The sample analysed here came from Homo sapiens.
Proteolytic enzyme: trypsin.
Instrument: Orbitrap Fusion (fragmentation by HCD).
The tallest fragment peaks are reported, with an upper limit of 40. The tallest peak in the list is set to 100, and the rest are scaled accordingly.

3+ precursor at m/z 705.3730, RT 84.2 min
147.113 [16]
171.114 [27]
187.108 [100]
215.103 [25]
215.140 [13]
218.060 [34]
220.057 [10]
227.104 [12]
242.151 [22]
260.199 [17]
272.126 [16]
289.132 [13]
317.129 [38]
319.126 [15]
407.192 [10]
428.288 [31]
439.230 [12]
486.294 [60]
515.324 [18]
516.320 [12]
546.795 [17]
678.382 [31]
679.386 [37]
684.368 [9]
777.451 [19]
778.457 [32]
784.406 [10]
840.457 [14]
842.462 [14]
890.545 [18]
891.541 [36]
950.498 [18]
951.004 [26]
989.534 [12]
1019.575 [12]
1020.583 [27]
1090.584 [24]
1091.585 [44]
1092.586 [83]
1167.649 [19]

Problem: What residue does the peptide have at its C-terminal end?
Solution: Lysine (K).

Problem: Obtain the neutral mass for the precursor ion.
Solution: 2113.097 Da, the result of (m/z minus 1.00728) times 3.

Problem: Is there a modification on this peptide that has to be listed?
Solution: The answer is no.

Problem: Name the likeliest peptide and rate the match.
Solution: DVGYLAQHQLFDQIPELK [secure, 99%]

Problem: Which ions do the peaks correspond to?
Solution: 147.11 y_1, 260.20 y_2, 486.29 y_4, 842.46 y_7, 989.53 y_8, 684.37 y_11^2, 840.46 y_14^2, 950.50 y_16^2, 215.10 b_2, 272.13 b_3, 187.11 a_2, 951.00 y_16^2 isotope
Likely interfering peptide: GLAFELVYSPAIK, 2+, precursor 704.40. Ions: 171.11 b_2, 242.15 b_3, 428.29 y_4, 515.32 y_5, 678.38 y_6, 777.45 y_7, 1019.58 y_9